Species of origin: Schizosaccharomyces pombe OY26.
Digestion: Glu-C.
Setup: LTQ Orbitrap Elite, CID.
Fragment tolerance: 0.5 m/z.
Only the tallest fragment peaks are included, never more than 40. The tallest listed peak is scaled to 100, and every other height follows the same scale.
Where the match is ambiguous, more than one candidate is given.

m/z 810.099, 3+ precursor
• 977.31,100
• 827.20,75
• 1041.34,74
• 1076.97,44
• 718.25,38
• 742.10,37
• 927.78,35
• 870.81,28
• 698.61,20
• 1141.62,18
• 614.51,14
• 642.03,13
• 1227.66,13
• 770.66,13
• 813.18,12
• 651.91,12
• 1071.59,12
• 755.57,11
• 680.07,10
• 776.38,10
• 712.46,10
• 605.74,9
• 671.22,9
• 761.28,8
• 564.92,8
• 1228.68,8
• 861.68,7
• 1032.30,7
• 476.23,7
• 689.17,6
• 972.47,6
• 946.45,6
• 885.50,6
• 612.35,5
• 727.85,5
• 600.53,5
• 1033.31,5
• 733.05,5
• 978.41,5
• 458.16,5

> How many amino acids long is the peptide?
24 residues.

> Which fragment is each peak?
[(476.23, "y4"), (689.17, "y6"), (776.38, "y7"), (946.45, "y9"), (600.53, "b6"), (885.50, "b9"), (642.03, "b13^2"), (698.61, "b14^2"), (742.10, "b15^2"), (770.66, "b16^2"), (827.20, "b17^2"), (870.81, "b18^2"), (927.78, "b19^2"), (977.31, "b20^2"), (1041.34, "b21^2"), (1076.97, "b22^2"), (718.25, "b22^3"), (458.16, "y4-H2O"), (671.22, "y6-H2O"), (733.05, "b15-H2O^2"), (861.68, "b18-H2O^2"), (1032.30, "b21-H2O^2"), (651.91, "y12^2 or b20^3"), (761.28, "b23^3 or b16-H2O^2")]

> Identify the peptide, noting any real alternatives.
SGRVLSIGDGIARISGLSNVQAEE
Estimated probability: 0.99